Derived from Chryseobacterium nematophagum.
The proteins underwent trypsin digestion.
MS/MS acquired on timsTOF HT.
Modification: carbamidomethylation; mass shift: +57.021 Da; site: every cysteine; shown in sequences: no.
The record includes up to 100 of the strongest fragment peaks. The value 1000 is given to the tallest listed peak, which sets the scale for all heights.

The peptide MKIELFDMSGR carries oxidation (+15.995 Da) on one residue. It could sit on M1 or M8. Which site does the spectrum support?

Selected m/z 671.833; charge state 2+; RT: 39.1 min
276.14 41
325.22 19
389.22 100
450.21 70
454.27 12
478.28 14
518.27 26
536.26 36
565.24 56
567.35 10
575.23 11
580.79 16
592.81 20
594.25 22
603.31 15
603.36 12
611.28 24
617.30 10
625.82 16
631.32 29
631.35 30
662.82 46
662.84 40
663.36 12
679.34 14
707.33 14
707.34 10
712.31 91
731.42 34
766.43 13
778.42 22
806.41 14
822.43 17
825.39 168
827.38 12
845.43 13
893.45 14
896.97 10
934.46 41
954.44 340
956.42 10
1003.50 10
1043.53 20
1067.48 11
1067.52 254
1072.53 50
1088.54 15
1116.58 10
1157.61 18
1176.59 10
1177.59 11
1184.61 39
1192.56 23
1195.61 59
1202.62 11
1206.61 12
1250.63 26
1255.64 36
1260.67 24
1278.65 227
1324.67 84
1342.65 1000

Modification site M1, peptide M[Oxidation]KIELFDMSGR. ion(s): y7 at 825.39, y8 at 954.44 and y9 at 1067.52 | fits: M1 | does not fit: M8.

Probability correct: 0.99
Peak identities: {"y4": 450.21, "y5": 565.24, "y6": 712.31, "y7": 825.39, "y8": 954.44, "y9": 1067.52, "y10": 1195.61, "b2": 276.14, "b3": 389.22, "b4": 518.27, "b5": 631.35, "b6": 778.42, "b7": 893.45, "b3-CH4SO": 325.22, "b4-CH4SO": 454.27, "b5-CH4SO": 567.35, "a5": 603.36, "p-H2O 2+": 662.82, "p": 1342.65}